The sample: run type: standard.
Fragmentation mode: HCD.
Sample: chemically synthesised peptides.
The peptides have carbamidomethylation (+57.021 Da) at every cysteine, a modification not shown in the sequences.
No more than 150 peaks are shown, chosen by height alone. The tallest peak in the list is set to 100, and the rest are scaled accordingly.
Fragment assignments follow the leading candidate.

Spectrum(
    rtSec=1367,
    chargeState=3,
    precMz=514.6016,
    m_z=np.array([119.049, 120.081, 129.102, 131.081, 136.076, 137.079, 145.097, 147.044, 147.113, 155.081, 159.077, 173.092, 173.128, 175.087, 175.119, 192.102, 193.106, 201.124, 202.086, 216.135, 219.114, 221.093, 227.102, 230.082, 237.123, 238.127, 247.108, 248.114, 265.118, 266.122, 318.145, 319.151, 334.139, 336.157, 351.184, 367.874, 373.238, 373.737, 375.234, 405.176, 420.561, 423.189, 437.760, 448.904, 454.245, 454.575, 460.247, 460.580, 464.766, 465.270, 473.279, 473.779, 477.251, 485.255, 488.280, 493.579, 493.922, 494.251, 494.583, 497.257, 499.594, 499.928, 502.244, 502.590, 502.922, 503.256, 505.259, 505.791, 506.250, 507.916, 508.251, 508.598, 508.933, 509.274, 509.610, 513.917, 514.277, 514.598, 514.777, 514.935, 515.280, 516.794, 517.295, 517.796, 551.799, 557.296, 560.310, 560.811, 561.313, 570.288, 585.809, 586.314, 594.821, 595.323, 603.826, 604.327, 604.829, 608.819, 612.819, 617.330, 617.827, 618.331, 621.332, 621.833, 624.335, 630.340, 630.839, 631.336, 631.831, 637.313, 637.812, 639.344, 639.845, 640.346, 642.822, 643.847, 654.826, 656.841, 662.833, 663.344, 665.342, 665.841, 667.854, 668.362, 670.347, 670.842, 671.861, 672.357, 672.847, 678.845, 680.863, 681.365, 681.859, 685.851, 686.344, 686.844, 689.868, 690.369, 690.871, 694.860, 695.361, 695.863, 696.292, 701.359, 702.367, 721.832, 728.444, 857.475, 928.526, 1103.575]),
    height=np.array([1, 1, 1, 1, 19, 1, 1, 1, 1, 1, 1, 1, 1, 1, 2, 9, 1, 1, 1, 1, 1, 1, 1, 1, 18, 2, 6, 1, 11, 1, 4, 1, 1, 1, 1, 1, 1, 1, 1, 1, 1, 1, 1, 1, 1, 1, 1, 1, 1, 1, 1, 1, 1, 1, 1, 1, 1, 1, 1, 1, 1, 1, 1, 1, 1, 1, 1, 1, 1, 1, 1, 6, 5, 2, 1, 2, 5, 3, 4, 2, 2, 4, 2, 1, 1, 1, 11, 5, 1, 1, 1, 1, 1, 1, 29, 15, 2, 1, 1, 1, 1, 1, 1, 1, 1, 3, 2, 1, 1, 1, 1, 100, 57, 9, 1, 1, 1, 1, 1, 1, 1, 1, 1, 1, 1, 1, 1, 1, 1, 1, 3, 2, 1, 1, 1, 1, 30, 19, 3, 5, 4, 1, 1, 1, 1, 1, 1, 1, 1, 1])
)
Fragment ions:
131.08	int AS-CO
136.08	imm. Y
137.08	imm. Y 13C
145.10	int TA-CO
155.08	int TA-H2O
159.08	int AS
173.09	int TA
173.13	int TV-CO
175.12	y1+
201.12	int TV
237.12	a2+
238.13	a2+ 13C
247.11	b2-H2O+
248.11	b2-H2O+ 13C
265.12	b2+
266.12	b2+ 13C
318.15	b3-H2O+
319.15	b3-H2O+ 13C
336.16	b3+
373.24	y6++
373.74	y6++ 13C
375.23	y3+
405.18	b4-H2O+
423.19	b4+
437.76	y7++
460.25	y13+++
460.58	y13+++ 13C
464.77	y8-NH3++
465.27	y8-NH3++ 13C
473.28	y8++
473.78	y8++ 13C
508.60	precursor-H2O+++
508.93	precursor-H2O+++ 13C
516.79	y9++
517.30	y9++ 13C
517.80	y9++ 13C2
551.80	y10-NH3++
560.31	y10++
560.81	y10++ 13C
561.31	y10++ 13C2
594.82	y11-H2O++
595.32	y11-H2O++ 13C
603.83	y11++
604.33	y11++ 13C
604.83	y11++ 13C2
630.34	y12-H2O++
630.84	y12-H2O++ 13C
631.34	y12-H2O++ 13C2
639.34	y12++
639.85	y12++ 13C
640.35	y12++ 13C2
680.86	y13-H2O++
681.37	y13-H2O++ 13C
689.87	y13++
690.37	y13++ 13C
690.87	y13++ 13C2
728.44	y6-NH3+
928.53	y8-NH3+
Peptide: YTASSSAETLRTVR
Probability correct: 0.99
Elemental formula: C64H108N20O24 | Calculated mass: 1540.7845 Da | Mass error: -1.0 ppm | Explained intensity: 84% | Observed mass: 1540.783 Da